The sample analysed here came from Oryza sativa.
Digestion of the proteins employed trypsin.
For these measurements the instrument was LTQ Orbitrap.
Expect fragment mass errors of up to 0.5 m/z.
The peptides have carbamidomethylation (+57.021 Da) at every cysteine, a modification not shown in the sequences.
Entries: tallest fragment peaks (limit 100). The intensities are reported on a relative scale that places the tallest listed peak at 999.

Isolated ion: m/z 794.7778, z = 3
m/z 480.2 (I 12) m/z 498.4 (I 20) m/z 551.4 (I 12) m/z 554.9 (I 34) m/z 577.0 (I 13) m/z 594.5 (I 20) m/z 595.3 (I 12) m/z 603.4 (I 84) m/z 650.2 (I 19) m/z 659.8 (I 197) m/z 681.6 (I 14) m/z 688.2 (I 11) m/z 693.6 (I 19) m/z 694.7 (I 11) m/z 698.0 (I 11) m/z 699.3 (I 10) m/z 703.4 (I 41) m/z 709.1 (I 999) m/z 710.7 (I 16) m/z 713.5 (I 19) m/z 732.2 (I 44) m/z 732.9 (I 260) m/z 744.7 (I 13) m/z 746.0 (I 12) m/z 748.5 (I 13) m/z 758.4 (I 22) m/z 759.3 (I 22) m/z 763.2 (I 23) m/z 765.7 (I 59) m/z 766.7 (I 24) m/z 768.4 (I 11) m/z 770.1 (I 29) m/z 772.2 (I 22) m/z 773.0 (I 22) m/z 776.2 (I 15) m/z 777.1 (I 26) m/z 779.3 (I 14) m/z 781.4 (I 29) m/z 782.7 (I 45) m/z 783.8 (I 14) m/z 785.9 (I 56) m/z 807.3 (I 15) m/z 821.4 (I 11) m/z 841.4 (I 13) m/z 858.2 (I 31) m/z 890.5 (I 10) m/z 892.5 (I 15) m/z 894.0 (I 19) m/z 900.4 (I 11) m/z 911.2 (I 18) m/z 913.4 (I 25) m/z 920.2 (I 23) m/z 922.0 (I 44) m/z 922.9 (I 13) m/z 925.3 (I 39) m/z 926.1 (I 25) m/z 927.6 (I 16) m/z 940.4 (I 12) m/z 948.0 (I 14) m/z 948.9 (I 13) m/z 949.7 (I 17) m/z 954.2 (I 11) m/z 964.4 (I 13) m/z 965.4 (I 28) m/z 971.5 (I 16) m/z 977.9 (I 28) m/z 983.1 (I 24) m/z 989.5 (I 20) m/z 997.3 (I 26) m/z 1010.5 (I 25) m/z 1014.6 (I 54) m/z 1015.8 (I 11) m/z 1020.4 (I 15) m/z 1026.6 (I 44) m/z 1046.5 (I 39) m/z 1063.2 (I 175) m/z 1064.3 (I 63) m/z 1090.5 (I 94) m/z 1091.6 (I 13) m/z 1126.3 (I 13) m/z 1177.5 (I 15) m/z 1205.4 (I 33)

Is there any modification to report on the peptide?
No, there is none to report.

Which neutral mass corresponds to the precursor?
First m/z − 1.00728, then × 3: 2381.312 Da.

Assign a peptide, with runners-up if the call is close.
1. ADAPGQQLAIVLPHQVNSSLAPR (99%)

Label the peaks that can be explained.
1205.4 -> y11+; 603.4 -> y11++; 659.8 -> y12++; 858.2 -> y16++; 922.0 -> y17++; 1014.6 -> y19++; 1063.2 -> y20++; 732.9 -> y21+++; 781.4 -> b8+; 965.4 -> b10+; 1090.5 -> y10-H2O+; 763.2 -> b8-H2O+; 1046.5 -> b11-H2O+; 709.1 -> y13++ or y20+++; 1091.6 -> y10-H2O+ M+1

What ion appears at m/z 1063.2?
The m/z 1063.2 peak is y20++, meaning the last 20 residues (PGQQLAIVLPHQVNSSLAPR), charge 2+.

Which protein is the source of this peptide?
Calcium-binding protein (Os01g0754500, A0A9K3Y7N4), residues 185 to 207; the same sequence is also encoded elsewhere (other genes: 1).